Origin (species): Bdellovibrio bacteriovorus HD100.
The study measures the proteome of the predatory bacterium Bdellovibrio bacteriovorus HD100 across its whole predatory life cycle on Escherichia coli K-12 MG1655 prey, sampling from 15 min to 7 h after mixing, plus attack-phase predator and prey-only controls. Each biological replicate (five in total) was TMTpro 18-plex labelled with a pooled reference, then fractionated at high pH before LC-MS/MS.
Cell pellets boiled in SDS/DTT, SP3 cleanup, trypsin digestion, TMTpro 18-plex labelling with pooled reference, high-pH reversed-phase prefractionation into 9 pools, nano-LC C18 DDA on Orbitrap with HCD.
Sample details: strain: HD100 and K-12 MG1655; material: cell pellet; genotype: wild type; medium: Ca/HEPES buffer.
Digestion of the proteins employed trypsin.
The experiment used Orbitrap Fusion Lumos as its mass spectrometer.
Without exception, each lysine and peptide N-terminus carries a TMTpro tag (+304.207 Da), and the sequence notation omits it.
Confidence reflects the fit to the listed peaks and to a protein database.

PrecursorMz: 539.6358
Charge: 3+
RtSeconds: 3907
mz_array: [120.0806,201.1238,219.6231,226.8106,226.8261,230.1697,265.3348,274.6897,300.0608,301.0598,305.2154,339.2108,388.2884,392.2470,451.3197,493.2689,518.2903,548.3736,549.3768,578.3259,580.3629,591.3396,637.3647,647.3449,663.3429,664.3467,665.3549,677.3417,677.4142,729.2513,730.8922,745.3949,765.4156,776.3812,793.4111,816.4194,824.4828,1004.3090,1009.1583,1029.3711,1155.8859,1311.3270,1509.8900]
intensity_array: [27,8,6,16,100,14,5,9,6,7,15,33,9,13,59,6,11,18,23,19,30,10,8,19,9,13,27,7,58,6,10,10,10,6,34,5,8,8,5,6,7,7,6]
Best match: SWSQFPEK (0.99)
Mods: only the fixed ones; Elemental formula: C63[13C]14H115N13[15N]4O20; Calculated mass: 1615.8855 Da; Precursor error: +0.0 ppm; Matched intensity: 50%; Backbone bonds with an ion: 7 of 7; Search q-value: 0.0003; Protein: NOL1/NOP2/Sun domain family member 4 (Bd1019, Q6MP46); Position in protein: 48-55; Order not shown by the fragments: none
Assigned peaks: 120.08 is Imm-F; 305.22 is cleaved tag; 339.21 is y3++; 392.25 is b1; 451.32 is y1; 578.33 is b2; 580.36 is y2; 637.36 is a3; 647.34 is b3-H2O; 665.35 is b3; 677.41 is y3; 765.42 is a4; 793.41 is b4; 824.48 is y4